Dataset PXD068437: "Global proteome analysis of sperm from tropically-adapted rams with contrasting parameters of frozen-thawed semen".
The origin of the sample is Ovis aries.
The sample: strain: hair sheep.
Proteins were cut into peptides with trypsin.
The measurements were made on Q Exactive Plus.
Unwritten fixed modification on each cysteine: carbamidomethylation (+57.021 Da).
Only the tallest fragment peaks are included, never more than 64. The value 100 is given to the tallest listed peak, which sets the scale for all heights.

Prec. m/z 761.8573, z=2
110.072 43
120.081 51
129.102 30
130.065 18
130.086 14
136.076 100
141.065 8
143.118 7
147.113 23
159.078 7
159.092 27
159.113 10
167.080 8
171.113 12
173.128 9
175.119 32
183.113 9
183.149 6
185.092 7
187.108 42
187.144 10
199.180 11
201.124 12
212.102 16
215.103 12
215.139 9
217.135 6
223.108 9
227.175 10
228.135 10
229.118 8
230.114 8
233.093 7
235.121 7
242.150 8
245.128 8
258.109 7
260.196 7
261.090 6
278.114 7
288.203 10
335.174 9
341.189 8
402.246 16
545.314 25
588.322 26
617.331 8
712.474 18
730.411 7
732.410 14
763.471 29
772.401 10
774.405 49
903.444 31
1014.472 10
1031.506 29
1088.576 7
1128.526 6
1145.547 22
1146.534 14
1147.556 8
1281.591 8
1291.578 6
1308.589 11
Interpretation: DVYNQEWWNLR (0.99)
Modifications: none
Monoisotopic mass: 1521.7001 Da
Explained intensity: 44%
Bond coverage: 9 of 10
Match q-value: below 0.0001
Order not fixed by the main ion series: D1-V2
Peak labels: y1 at 175.119 | y2 at 288.203 | y3 at 402.246 | y4 at 588.322 | y5 at 774.405 | y6 at 903.444 | y7 at 1031.506 | y8 at 1145.547 | b2 at 215.103 | y7-NH3 at 1014.472 | y8-NH3 at 1128.526 | y9-NH3 at 1291.578 | a2 at 187.108 | internal-NL at 228.135 | internal-QE-CO at 230.114 | internal-QE at 258.109 | internal-YN at 278.114 | imm. Y at 136.076 | imm. W at 159.092